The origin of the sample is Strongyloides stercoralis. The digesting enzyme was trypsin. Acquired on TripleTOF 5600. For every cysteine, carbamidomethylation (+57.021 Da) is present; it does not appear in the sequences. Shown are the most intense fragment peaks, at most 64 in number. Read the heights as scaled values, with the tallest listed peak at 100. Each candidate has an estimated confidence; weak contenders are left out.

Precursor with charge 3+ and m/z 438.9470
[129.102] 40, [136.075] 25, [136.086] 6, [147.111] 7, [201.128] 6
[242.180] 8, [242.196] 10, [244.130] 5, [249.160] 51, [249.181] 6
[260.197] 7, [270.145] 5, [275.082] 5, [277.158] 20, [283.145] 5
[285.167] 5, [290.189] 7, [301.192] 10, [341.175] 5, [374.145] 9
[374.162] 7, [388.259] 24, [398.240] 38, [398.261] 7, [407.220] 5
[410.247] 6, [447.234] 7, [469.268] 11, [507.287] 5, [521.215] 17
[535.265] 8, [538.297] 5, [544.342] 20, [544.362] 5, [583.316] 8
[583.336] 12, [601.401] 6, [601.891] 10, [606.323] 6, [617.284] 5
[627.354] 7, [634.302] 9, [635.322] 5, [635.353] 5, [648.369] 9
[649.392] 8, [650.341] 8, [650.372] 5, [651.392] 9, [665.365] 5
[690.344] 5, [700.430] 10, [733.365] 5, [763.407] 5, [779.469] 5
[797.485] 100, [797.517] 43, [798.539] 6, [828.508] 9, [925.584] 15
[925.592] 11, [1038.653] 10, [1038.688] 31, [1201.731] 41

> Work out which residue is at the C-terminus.
K (lysine).

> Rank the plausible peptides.
LYLKPGVGVGALK
Match probability: 99%

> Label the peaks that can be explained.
[(147.111, "y1"), (260.197, "y2"), (388.259, "y4"), (544.342, "y6"), (700.430, "y8"), (797.485, "y9"), (925.584, "y10"), (1038.653, "y11"), (1201.731, "y12"), (277.158, "b2"), (828.508, "b8"), (129.102, "y1-H2O"), (249.160, "a2"), (136.075, "imm(Y)")]

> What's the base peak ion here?
At m/z 797.485 the ion is y9, which denotes the last 9 residues (PGVGVGALK), charge 1+.

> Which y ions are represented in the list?
y1, y2, y4, y6, y8, y9, y10, y11 and y12.

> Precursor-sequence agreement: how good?
Error +9.2 ppm vs. calculated m/z 438.9430.

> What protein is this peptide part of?
40S ribosomal protein S19 (A0A0K0EK17), residues 65 to 77.